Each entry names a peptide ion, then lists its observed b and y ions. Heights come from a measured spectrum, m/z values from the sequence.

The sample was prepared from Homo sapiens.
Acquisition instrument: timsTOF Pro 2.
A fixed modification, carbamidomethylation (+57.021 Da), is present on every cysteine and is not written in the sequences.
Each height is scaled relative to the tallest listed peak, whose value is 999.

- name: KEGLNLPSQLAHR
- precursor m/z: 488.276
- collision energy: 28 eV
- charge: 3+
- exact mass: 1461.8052
|Ion m/z|relative abundance|assignment|
|---|---|---|
|383.215|343|y3|
|404.725|999|y7++|
|428.250|251|b4|
|496.299|315|y4|
|542.293|555|b5|
|624.358|377|y5|
|655.377|862|b6|
|667.862|605|y12++|
|711.390|343|y6|
|808.442|315|y7|
|839.462|293|b8|
|967.521|293|b9|

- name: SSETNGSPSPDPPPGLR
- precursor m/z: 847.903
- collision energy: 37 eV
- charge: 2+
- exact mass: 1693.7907
|Ion m/z|relative abundance|assignment|
|---|---|---|
|636.383|999|y6|
|663.258|281|b7|
|848.462|816|y8|
|1032.547|436|y10|
|1059.422|139|b11|
|1290.644|501|y13|

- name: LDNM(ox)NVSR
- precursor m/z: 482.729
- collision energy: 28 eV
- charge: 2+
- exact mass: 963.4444
|Ion m/z|relative abundance|assignment|
|---|---|---|
|229.118|585|b2|
|361.219|739|y3|
|475.262|999|y4|
|622.298|999|y5|
|851.368|625|y7|

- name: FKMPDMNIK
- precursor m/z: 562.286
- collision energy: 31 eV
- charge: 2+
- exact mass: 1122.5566
|Ion m/z|relative abundance|assignment|
|---|---|---|
|276.171|648|b2|
|407.211|517|b3|
|505.280|495|y4|
|620.307|423|y5|
|717.360|999|y6|
|848.400|610|y7|
|864.374|394|b7|
|977.458|330|b8|

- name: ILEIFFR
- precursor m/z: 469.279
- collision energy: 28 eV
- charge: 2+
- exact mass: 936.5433
|Ion m/z|relative abundance|assignment|
|---|---|---|
|227.175|385|b2|
|356.218|37|b3|
|469.256|260|y3|
|582.340|999|y4|
|711.382|864|y5|
|824.466|368|y6|

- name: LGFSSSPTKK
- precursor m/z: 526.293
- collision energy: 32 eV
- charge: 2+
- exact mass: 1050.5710
|Ion m/z|relative abundance|assignment|
|---|---|---|
|275.208|999|y2|
|405.213|823|b4|
|492.245|648|b5|
|560.340|695|y5|
|647.372|405|y6|

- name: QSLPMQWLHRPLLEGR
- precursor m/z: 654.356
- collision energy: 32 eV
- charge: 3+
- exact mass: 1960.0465
|Ion m/z|relative abundance|assignment|
|---|---|---|
|232.140|639|y2|
|329.182|775|b3|
|489.286|760|y8++|
|545.828|463|y9++|
|587.351|999|y5|
|638.867|789|y10++|
|639.332|624|b10++|
|684.404|458|y6|
|744.401|639|b12++|
|768.417|687|y12++|
|816.943|809|y13++|
|873.485|697|y14++|

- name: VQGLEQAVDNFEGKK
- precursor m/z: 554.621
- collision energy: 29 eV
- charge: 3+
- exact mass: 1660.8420
|Ion m/z|relative abundance|assignment|
|---|---|---|
|332.229|737|y3|
|398.240|717|b4|
|468.743|878|y8++|
|527.282|641|b5|
|608.340|318|y5|
|632.812|999|y11++|
|655.341|626|b6|
|689.354|979|y12++|
|717.865|671|y13++|
|722.383|620|y6|
|726.378|616|b7|
|781.894|701|y14++|
|837.410|490|y7|
|936.479|303|y8|
|1007.516|565|y9|
|1135.574|459|y10|

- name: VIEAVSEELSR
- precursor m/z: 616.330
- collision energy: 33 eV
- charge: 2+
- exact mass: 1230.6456
|Ion m/z|relative abundance|assignment|
|---|---|---|
|342.202|490|b3|
|413.239|463|b4|
|633.320|251|y5|
|720.352|999|y6|
|819.421|532|y7|
|890.458|494|y8|
|1019.500|129|y9|
|1132.584|277|y10|

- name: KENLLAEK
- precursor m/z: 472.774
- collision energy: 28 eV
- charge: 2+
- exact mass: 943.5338
|Ion m/z|relative abundance|assignment|
|---|---|---|
|258.145|833|b2|
|460.277|746|y4|
|573.361|999|y5|
|598.356|646|b5|
|669.393|733|b6|
|687.404|959|y6|
|798.436|766|b7|
|816.446|773|y7|

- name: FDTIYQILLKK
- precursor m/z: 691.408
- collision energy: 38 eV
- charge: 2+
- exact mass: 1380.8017
|Ion m/z|relative abundance|assignment|
|---|---|---|
|263.103|516|b2|
|275.208|417|y2|
|364.150|906|b3|
|388.292|779|y3|
|477.234|906|b4|
|501.376|379|y4|
|614.460|494|y5|
|640.298|373|b5|
|742.519|730|y6|
|768.356|456|b6|
|881.440|626|b7|
|905.582|999|y7|
|1018.666|516|y8|
|1107.609|577|b9|
|1119.714|533|y9|
|1234.741|390|y10|

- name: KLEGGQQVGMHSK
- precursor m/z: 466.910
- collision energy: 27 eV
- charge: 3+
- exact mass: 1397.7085
|Ion m/z|relative abundance|assignment|
|---|---|---|
|559.266|999|y5|
|579.272|804|y11++|
|658.334|319|y6|
|741.389|324|b7|
|897.479|59|b9|
|1028.494|421|y10|

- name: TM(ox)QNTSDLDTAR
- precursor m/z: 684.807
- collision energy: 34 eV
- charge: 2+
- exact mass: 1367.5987
|Ion m/z|relative abundance|assignment|
|---|---|---|
|377.149|999|b3|
|462.231|637|y4|
|575.315|234|y5|
|690.342|689|y6|
|777.374|240|y7|
|878.421|391|y8|
|907.383|450|b8|
|992.464|362|y9|
|1120.523|421|y10|
|1194.494|707|b11|